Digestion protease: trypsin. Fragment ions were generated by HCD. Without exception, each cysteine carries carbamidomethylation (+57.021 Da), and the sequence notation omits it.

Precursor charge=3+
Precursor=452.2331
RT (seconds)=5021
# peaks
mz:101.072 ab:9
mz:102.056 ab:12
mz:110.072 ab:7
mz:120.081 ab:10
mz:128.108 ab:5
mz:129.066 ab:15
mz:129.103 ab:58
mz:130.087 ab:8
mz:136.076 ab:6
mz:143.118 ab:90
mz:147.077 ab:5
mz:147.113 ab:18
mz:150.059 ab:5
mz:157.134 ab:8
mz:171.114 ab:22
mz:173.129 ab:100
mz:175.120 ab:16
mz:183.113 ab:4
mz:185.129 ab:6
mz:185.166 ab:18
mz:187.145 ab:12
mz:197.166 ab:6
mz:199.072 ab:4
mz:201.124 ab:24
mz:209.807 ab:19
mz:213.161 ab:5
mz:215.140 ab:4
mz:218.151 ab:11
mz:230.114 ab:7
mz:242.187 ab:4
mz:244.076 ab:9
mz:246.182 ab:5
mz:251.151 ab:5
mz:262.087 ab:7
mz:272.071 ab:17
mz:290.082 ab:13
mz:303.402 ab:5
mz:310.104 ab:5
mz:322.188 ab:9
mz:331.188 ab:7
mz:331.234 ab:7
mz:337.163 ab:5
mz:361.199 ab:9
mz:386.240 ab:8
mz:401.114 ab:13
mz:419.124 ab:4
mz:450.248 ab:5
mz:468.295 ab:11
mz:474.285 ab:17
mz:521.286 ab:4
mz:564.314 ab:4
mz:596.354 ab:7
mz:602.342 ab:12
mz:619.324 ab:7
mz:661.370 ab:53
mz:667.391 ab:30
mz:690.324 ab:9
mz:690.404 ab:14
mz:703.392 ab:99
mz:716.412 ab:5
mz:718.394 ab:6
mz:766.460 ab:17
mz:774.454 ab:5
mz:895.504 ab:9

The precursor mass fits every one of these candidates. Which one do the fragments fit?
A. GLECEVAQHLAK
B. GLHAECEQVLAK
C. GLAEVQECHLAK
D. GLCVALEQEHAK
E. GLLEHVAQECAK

Option A: GLECEVAQHLAK.

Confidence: 99%
Peak annotations: y1 +K at 147.113; y2 +A at 218.151; y3 +L at 331.234; y4 +H at 468.295; y5 +Q at 596.354; y6 +A at 667.391; y7 +V at 766.460; y8 +E at 895.504; b2 +GL at 171.114; y1-H2O at 129.103; y1-NH3 at 130.087; y2-NH3 at 201.124; a2 at 143.118; internal-HLA at 322.188; internal-AQH at 337.163; internal-ECE-H2O at 401.114; internal-ECE at 419.124; internal-AQHL at 450.248; imm Q at 101.072; imm E at 102.056; imm H at 110.072